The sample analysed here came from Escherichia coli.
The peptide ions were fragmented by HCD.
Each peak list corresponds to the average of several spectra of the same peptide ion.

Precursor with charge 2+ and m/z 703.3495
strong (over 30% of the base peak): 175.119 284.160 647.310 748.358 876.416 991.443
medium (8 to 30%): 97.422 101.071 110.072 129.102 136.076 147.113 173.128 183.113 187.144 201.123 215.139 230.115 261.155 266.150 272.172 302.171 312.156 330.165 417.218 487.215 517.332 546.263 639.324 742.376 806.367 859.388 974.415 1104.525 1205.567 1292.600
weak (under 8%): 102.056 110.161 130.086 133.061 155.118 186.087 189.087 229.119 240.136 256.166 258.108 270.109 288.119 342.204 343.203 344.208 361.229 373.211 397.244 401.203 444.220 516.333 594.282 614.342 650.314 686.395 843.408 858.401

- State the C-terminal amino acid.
  Arginine, R.

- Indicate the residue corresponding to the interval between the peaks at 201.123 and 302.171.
  Spacing 101.048 -> threonine (T), residue mass 101.048.

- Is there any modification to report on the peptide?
  None.

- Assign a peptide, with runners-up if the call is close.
  ISTLDQTTENQR
ID confidence: 0.99

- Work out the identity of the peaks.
  175.119 y1, 417.218 y3, 546.263 y4, 647.310 y5, 748.358 y6, 876.416 y7, 991.443 y8, 1104.525 y9, 1205.567 y10, 1292.600 y11, 201.123 b2, 302.171 b3, 858.401 y7-H2O, 859.388 y7-NH3, 974.415 y8-NH3, 487.215 y8-H2O²⁺, 594.282 y10-H2O²⁺, 183.113 b2-H2O, 284.160 b3-H2O, 397.244 b4-H2O, 843.408 b8-NH3, 173.128 a2, 187.144 TL-CO internal, 189.087 ST internal, 215.139 TL internal, 229.119 LD internal, 230.115 QT internal, 312.156 TLD-H2O internal, 330.165 TLD internal, 101.071 Q immonium, 102.056 E immonium

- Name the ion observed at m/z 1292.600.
  m/z 1292.600 is assigned as y11, that is, the last 11 residues (STLDQTTENQR), charge 1+.